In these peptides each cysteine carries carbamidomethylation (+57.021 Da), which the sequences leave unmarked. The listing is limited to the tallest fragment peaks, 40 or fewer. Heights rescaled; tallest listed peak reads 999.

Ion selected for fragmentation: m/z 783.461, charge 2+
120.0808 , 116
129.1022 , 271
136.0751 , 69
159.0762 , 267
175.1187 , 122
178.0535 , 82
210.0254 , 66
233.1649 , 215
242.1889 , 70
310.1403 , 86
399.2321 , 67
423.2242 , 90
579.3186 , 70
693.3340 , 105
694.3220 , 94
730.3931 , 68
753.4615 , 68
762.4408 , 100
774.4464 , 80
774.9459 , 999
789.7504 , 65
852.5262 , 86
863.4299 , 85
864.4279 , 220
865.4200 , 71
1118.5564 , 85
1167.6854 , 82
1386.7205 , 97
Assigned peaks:
y1 +R: 175.1187
y12: 1167.6854
b3 +RIE: 399.2321
b6 +QIL: 753.4615
b7 +V: 852.5262
precursor-H2O++: 774.4464
precursor-NH3++: 774.9459
Potential peptides: {"RIEQILVSGPLGAGR": "good"}
Mods: none
Bond coverage: 4 of 14
Taxon: Amycolatopsis mediterranei
Residues the ladder does not order: R1-E3, Q4-L6, S8-G14

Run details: The biological material was derived from Amycolatopsis mediterranei S699. The sample: material: cells. Protein digestion was performed with trypsin. Acquisition was done on Q Exactive.